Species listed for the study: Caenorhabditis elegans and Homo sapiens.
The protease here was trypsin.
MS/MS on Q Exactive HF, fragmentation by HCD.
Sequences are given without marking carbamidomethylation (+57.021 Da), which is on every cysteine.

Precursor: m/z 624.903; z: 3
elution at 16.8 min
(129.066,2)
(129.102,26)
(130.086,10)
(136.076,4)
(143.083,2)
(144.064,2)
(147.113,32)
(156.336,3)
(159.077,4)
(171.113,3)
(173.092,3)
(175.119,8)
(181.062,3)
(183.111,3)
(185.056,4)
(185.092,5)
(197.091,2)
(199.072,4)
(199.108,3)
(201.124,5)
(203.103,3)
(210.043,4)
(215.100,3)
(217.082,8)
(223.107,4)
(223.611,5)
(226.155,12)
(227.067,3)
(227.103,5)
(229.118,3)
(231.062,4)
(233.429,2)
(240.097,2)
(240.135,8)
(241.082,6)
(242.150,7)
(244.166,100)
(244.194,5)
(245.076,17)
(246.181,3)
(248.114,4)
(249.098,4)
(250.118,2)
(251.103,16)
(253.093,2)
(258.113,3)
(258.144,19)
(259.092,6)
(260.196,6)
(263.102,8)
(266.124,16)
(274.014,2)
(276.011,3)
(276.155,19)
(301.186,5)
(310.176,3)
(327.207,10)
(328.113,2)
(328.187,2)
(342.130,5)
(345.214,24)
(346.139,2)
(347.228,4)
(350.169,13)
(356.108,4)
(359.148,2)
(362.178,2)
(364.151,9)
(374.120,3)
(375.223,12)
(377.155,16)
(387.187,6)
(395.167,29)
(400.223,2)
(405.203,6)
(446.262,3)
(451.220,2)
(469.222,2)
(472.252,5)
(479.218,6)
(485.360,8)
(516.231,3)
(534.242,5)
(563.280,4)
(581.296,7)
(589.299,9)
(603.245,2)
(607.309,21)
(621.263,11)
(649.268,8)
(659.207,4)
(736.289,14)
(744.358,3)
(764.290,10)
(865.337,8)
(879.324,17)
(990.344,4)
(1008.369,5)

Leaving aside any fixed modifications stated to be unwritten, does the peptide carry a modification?
None.

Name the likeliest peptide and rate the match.
HQEPEDEEDDDEEEK (prob. 99%)

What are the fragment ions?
[(147.113, "y1"), (395.167, "b3"), (129.102, "y1-H2O"), (258.144, "y2-H2O"), (276.155, "y2"), (879.324, "y7"), (266.124, "b2"), (377.155, "b3-H2O"), (736.289, "b6"), (621.263, "b5"), (130.086, "y1-NH3"), (764.290, "y6"), (865.337, "b7"), (649.268, "y5"), (387.187, "y3-H2O"), (405.203, "y3"), (342.130, "PED internal"), (1008.369, "y8"), (534.242, "y4"), (249.098, "b2-NH3"), (356.108, "EDE-H2O internal"), (990.344, "y8-H2O"), (248.114, "b2-H2O"), (374.120, "EDE internal"), (203.103, "y3++"), (516.231, "y4-H2O"), (603.245, "b5-H2O")]

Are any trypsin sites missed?
It has none.

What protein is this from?
Protein PFC0760c-like (CELE_T12D8.9, G5EFT0, Caenorhabditis elegans), residues 1058 to 1072.

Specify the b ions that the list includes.
b2, b3, b5, b6 and b7.

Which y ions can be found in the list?
y1, y2, y3, y4, y5, y6, y7 and y8.